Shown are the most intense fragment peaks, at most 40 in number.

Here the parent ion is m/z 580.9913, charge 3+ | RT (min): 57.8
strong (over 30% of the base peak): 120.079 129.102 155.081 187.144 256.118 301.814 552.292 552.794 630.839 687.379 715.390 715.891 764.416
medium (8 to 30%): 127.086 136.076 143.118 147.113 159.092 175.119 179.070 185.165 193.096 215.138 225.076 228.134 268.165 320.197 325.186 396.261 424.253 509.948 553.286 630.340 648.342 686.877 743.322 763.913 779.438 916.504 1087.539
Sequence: TLPGLGVPAMRPTGAFR
Probability correct: 90%
Precursor mass error: +0.9 ppm | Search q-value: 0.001 | Source protein: WW domain-containing protein (SMACR_12886, A0A8S8ZYV8) | Residues: 4115-4131 | Protein's organism: Sordaria macrospora | Neutral mass: 1739.952 Da | Residues the ladder does not order: T1-L2, G6-V7, P8-R11, P12-F16
Peak labels:
175.119 → y1
648.342 → y6
552.292 → y10^2+
630.340 → y12^2+
686.877 → y13^2+
715.390 → y14^2+
763.913 → y15^2+
215.138 → b2
187.144 → a2
228.134 → internal-GLG
268.165 → internal-LPG
325.186 → internal-PGLG
424.253 → internal-PGLGV
120.079 → immonium F

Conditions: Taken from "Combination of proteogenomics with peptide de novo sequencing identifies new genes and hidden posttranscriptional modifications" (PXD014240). Sample source (organism): Sordaria macrospora. Experimental condition: strain: R19027 (wild type); genotype: wild type; genome: PRJNA391581; material: mycelium; time: 7 days; medium: BMM liquid medium; method: trypsin digestion, pH 8. Peptides were generated by digestion with trypsin.